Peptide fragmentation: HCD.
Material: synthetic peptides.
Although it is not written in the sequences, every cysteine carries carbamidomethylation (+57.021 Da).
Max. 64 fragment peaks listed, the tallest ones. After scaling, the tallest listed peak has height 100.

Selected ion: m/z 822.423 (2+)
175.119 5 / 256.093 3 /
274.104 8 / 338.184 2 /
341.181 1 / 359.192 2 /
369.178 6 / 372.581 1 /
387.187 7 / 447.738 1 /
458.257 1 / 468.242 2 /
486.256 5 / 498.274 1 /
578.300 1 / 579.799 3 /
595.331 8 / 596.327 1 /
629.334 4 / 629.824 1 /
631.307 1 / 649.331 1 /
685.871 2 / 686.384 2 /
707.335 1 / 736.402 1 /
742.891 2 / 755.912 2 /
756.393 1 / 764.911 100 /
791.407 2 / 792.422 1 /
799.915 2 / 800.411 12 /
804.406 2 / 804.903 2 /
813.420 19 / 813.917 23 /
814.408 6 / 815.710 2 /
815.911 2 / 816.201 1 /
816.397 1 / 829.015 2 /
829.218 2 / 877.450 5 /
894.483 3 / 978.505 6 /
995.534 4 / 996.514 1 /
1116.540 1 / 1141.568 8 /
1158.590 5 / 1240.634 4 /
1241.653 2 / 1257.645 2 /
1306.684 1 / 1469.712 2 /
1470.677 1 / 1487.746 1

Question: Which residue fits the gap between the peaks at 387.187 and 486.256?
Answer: Between the peaks lies a gap of 99.069, matching valine (V), for which the residue mass is 99.068.

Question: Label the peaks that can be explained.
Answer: 175.119: y1, 338.184: y2, 595.331: y4, 894.483: y7, 447.738: y7(2+), 995.534: y8, 498.274: y8(2+), 1158.590: y9, 579.799: y9(2+), 1257.645: y10, 629.334: y10(2+), 685.871: y11(2+), 736.402: y12(2+), 764.911: y13(2+), 274.104: b3, 387.187: b4, 486.256: b5, 649.331: b6, 1306.684: b12, 1469.712: b13, 578.300: y4-NH3, 707.335: y5-NH3, 877.450: y7-NH3, 978.505: y8-NH3, 1141.568: y9-NH3, 1240.634: y10-NH3, 755.912: y13-H2O(2+), 756.393: y13-NH3(2+), 256.093: b3-H2O, 369.178: b4-H2O, 468.242: b5-H2O, 631.307: b6-H2O, 359.192: a4, 813.420: prec-H2O(2+), 813.917: prec-NH3(2+)

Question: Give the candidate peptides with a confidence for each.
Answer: DGTIVYTGLETRYR (confident, 99%)

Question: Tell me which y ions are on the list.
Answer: y1, y2, y4, y7, y8, y9, y10, y11, y12 and y13.

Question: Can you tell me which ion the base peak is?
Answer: Peak m/z 764.911 -> y13(2+): the last 13 residues (GTIVYTGLETRYR), charge 2+.

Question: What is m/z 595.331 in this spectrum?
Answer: The signal at m/z 595.331 corresponds to y4, namely the last 4 residues (TRYR), charge 1+.